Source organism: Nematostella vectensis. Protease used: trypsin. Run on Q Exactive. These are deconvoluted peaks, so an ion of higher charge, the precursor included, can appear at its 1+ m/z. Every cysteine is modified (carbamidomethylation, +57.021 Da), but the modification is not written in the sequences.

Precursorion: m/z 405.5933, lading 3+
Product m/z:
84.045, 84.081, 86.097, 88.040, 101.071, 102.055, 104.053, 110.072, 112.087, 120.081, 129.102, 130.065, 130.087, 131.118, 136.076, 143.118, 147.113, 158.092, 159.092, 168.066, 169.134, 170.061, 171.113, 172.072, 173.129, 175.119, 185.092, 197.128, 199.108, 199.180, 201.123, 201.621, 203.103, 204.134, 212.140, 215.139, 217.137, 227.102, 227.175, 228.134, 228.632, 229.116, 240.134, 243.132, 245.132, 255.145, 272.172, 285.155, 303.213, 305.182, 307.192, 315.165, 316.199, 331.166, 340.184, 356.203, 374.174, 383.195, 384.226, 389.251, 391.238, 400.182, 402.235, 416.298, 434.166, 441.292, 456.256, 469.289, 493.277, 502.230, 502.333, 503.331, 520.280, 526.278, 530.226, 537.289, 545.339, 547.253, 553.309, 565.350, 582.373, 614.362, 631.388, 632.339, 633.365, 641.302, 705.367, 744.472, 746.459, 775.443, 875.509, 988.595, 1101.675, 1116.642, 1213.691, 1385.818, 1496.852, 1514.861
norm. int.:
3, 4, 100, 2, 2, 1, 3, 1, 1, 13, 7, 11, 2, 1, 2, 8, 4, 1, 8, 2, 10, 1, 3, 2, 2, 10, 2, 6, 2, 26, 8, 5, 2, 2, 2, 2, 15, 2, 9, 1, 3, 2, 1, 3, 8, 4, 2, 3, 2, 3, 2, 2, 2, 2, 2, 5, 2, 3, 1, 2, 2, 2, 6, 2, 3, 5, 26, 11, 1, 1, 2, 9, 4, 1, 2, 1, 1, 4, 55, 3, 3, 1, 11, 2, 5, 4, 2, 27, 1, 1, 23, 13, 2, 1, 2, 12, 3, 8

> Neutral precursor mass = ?
Take the m/z, subtract 1.00728, multiply what remains by 3, and you get 1213.758 Da.

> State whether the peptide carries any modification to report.
Negative.

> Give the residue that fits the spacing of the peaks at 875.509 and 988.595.
It works out to 113.086, which fits leucine or isoleucine (L/I) (residue mass 113.084).

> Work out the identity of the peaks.
175.119 is y1 +R, 303.213 is y2 +K, 416.298 is y3 +I, 503.331 is y4 +S, 631.388 is y5 +Q, 316.199 is y5++, 744.472 is y6 +L, 875.509 is y7 +M, 988.595 is y8 +L, 1101.675 is y9 +L, 227.175 is b2 +LL, 158.092 is y1-NH3, 614.362 is y5-NH3, 307.192 is y5-H2O++, 199.180 is a2, 173.129 is int(SI-CO), 201.123 is int(SI), 217.137 is int(LM-CO), 245.132 is int(LM), 84.045 is immonium Q-NH3, 84.081 is immonium K-NH3, 86.097 is immonium L/I, 101.071 is immonium Q, 104.053 is immonium M, 112.087 is immonium R-NH3

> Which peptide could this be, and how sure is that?
1) LLLMLQSIKR (0.99)

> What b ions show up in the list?
b2.

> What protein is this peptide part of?
N-alpha-acetyltransferase 15, NatA auxiliary subunit (NEMVEDRAFT_v1g107042, A7S752), residues 676 to 685.

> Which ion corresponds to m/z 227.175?
m/z 227.175 = b2; the first 2 residues (LL), charge 1+.